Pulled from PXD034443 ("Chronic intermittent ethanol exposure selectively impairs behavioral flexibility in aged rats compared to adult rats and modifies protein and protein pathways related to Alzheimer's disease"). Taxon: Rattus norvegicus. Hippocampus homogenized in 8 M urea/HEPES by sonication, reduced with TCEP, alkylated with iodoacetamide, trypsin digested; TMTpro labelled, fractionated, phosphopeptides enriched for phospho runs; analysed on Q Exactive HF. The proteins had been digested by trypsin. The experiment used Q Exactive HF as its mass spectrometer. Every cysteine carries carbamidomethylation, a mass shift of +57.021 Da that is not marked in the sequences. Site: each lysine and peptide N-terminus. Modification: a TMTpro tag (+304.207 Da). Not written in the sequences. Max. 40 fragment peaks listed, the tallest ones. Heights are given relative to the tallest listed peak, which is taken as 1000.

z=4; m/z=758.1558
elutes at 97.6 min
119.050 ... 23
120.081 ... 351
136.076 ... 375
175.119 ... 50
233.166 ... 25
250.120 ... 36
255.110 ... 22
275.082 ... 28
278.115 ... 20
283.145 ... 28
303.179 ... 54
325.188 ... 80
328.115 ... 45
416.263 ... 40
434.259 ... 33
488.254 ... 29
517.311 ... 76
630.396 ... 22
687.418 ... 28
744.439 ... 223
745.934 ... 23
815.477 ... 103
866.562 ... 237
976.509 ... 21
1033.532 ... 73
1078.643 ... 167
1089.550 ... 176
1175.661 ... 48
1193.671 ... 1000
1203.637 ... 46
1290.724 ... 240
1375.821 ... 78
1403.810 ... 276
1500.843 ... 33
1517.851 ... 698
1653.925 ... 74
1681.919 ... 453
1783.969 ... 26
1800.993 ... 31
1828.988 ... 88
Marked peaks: 120.081 -> immonium F, 136.076 -> immonium Y, 175.119 -> y1, 250.120 -> int NY-CO, 275.082 -> int GGC, 278.115 -> int NY, 303.179 -> y3, 325.188 -> int PLN, 328.115 -> int PDD, 416.263 -> y4, 434.259 -> b1, 488.254 -> y10(2+), 517.311 -> y5, 630.396 -> y6, 687.418 -> y7, 744.439 -> y8, 815.477 -> y9, 866.562 -> b2, 1078.643 -> b4, 1089.550 -> y12, 1175.661 -> b5-H2O, 1193.671 -> b5, 1290.724 -> b6, 1375.821 -> a7, 1403.810 -> b7, 1517.851 -> b8
Proposed peptides:
1. EKPDDPLNYFIGGCAGGLTLGAR | very high, 99%
PTMs: only the fixed ones | Molecular formula: C122[13C]14H215N31[15N]4O40S | Monoisotopic mass: 3028.5937 Da | Intensity explained: 82% | Bond coverage: 17 of 22 | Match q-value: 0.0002 | Species: Rattus norvegicus | Neutral mass: 3028.594 Da | Order not fixed by the main ion series: P3-D4, Y9-I11, G21-A22